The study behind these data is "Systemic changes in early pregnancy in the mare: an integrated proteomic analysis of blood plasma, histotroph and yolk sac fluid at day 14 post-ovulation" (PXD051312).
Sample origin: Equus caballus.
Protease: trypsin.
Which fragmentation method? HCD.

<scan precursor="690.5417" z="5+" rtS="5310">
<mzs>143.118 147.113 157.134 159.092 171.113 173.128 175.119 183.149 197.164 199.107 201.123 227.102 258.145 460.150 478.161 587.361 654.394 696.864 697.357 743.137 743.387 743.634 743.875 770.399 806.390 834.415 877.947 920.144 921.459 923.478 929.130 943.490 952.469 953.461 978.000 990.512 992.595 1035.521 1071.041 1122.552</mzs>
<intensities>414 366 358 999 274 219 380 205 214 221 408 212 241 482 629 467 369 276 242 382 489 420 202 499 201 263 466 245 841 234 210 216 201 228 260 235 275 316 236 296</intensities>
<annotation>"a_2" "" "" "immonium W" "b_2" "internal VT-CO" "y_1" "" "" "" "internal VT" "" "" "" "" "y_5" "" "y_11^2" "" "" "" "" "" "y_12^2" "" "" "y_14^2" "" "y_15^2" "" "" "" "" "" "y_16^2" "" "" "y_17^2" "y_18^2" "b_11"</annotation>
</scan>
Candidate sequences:
* AVTLHDQGTAQWADLSSQFYLREEDIGKNR (90%)
Elemental formula: C150H230N44O50; Mass error: -2.5 ppm; Matched intensity: 46%; From protein: Ubiquitin-like modifier-activating enzyme 1 (UBA1, A0A9L0SGW6); Location: 58-87; Stretches of unproven order: A1-V2, T3-Q11, S17-Q18, Y20-D25, I26-N29